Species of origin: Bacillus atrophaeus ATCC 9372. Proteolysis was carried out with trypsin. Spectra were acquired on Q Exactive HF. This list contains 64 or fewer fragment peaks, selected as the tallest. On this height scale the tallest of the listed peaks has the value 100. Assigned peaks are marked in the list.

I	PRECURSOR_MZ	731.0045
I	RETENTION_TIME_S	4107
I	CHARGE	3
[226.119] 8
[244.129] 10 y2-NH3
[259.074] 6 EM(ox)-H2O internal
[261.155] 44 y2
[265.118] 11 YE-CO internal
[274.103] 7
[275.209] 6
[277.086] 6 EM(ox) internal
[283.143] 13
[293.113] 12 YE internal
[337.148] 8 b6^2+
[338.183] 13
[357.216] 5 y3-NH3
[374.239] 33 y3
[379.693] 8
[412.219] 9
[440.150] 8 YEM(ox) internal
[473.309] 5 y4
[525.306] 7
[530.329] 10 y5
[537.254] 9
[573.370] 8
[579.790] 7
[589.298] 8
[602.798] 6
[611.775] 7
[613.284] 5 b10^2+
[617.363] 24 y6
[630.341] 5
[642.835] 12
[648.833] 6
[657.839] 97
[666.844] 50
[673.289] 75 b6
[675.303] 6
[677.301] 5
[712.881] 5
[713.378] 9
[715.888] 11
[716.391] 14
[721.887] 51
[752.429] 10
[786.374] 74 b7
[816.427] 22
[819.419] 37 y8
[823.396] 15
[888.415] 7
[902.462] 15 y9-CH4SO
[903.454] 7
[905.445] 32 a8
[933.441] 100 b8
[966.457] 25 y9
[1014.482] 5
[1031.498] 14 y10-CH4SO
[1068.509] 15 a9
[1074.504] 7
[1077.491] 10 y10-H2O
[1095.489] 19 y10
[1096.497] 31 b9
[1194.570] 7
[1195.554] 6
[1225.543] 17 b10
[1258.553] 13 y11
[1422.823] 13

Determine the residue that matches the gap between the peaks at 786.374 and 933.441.
Gap of 147.067 observed, consistent with residue mass 147.068 for phenylalanine (F).

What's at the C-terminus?
Lysine, K.

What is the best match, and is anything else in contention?
TREGNDLFYEM(ox)SDSGVINK (99%)